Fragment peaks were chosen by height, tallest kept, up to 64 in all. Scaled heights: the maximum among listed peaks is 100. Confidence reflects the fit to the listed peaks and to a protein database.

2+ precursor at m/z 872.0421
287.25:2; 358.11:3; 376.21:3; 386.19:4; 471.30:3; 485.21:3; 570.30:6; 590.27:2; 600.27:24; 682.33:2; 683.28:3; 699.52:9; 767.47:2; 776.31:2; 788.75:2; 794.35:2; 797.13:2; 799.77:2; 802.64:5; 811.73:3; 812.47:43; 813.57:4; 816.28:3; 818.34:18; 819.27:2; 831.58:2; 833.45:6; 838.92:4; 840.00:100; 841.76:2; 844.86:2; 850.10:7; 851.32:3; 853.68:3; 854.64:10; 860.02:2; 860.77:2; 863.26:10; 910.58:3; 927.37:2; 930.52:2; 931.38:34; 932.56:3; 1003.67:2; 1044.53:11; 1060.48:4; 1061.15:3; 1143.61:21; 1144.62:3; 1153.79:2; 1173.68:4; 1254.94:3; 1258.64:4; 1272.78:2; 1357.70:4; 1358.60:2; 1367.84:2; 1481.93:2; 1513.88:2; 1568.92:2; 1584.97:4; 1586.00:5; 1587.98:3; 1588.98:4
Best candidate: [+229.1629]-AGLVIGK[+42.0106]GGETIK[+229.1629] [90%]
PTMs: a TMT 6/10/11-plex tag on the N-terminus, acetylation on K7 and a TMT 6/10/11-plex tag on K13; Elemental formula: C73[13C]8H141N17[15N]2O22; Calculated mass: 1742.0708 Da; Cleavages seen: 6 of 12
Peaks accounted for:
287.25:2 "unassigned"; 358.11:3 "b2"; 376.21:3 "y1"; 386.19:4 "unassigned"; 471.30:3 "unassigned"; 485.21:3 "unassigned"; 570.30:6 "b4"; 590.27:2 "y3"; 600.27:24 "unassigned"; 682.33:2 "unassigned"; 683.28:3 "b5"; 699.52:9 "unassigned"; 767.47:2 "unassigned"; 776.31:2 "unassigned"; 788.75:2 "unassigned"; 794.35:2 "unassigned"; 797.13:2 "unassigned"; 799.77:2 "unassigned"; 802.64:5 "unassigned"; 811.73:3 "unassigned"; 812.47:43 "unassigned"; 813.57:4 "unassigned"; 816.28:3 "y6-NH3"; 818.34:18 "unassigned"; 819.27:2 "unassigned"; 831.58:2 "unassigned"; 833.45:6 "y6"; 838.92:4 "unassigned"; 840.00:100 "unassigned"; 841.76:2 "unassigned"; 844.86:2 "unassigned"; 850.10:7 "unassigned"; 851.32:3 "unassigned"; 853.68:3 "unassigned"; 854.64:10 "unassigned"; 860.02:2 "unassigned"; 860.77:2 "unassigned"; 863.26:10 "prec-H2O++"; 910.58:3 "b7"; 927.37:2 "unassigned"; 930.52:2 "unassigned"; 931.38:34 "unassigned"; 932.56:3 "unassigned"; 1003.67:2 "unassigned"; 1044.53:11 "unassigned"; 1060.48:4 "y8"; 1061.15:3 "unassigned"; 1143.61:21 "unassigned"; 1144.62:3 "unassigned"; 1153.79:2 "unassigned"; 1173.68:4 "y9"; 1254.94:3 "unassigned"; 1258.64:4 "unassigned"; 1272.78:2 "unassigned"; 1357.70:4 "unassigned"; 1358.60:2 "unassigned"; 1367.84:2 "unassigned"; 1481.93:2 "unassigned"; 1513.88:2 "unassigned"; 1568.92:2 "unassigned"; 1584.97:4 "unassigned"; 1586.00:5 "unassigned"; 1587.98:3 "unassigned"; 1588.98:4 "unassigned"

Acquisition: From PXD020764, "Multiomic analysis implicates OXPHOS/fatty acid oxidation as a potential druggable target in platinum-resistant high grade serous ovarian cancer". The sample was taken from Homo sapiens. The sample: material: cells; health: high grade serous ovarian cancer; extract: acetyl-lysine peptide enrichment (acetylome); multiplexed conditions: cell line pairs (platinum-sensitive and resistant), carboplatin 8 h, 24 h or vehicle, plus bridge channel. Proteins were proteolysed with trypsin. Run on Orbitrap Fusion, fragmented with CID. The fragment scans are low resolution (about ±0.5 m/z).